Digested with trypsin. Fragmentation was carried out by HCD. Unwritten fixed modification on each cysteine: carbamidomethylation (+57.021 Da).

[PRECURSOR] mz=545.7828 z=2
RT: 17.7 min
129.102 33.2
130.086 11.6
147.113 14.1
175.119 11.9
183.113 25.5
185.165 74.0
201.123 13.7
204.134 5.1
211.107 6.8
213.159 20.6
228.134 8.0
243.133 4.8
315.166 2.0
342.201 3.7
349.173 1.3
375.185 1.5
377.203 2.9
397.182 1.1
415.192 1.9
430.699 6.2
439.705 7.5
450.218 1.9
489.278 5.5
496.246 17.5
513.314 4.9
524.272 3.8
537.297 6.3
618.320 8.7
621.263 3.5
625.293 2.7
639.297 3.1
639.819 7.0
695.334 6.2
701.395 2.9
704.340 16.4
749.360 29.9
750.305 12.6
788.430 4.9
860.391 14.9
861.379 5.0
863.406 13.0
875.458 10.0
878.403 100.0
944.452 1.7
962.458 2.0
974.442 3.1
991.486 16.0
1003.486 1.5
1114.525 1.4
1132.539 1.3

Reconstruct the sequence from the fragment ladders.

The precursor's neutral mass is 1089.551 Da, given m/z 545.7828 and charge 2+.

y ions, from the C-terminus, starting at water plus a proton (19.018):
y1 147.113: +128.095 = K
y2 204.134: +57.021 = G
y4 489.278: +285.144 = maybe E + R, or V + W; order not shown
y5 618.320: +129.042 = E
y6 749.360: +131.040 = M
y7 878.403: +129.043 = E
y8 991.486: +113.083 = L/I
Step from the final y ion to the whole peptide (MH+): 99.07 = V

Reading from the N-terminal end, the b series starts at a proton (1.007):
b2 213.159: +212.152 = maybe L/I + V; order not shown
b3 342.201: +129.042 = E
b 944.452: +602.251 = a gap (residues unknown)
Step from the last b ion to MH+ less water: 128.10 = K

These steps get as far as VLEME<285.144>GK, leaving the gaps open. L stands for leucine or isoleucine, which have the same mass.

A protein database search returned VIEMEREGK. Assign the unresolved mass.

285.144: RE, 285.144 by calculation
The whole peptide comes to 1089.549 Da, against 1089.551 measured.

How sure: firm
Assignments: y1 = 147.11 | y2 = 204.13 | y4 = 489.28 | y5 = 618.32 | y6 = 749.36 | y6++ = 375.19 | y7 = 878.40 | y7++ = 439.71 | y8 = 991.49 | y8++ = 496.25 | b2 = 213.16 | b3 = 342.20 | b8 = 944.45 | y1-H2O = 129.10 | y1-NH3 = 130.09 | y3-H2O = 315.17 | y7-H2O = 860.39 | y7-NH3 = 861.38 | y7-H2O++ = 430.70 | a2 = 185.17 | IE internal = 243.13 | ERE-H2O internal = 397.18 | ERE internal = 415.19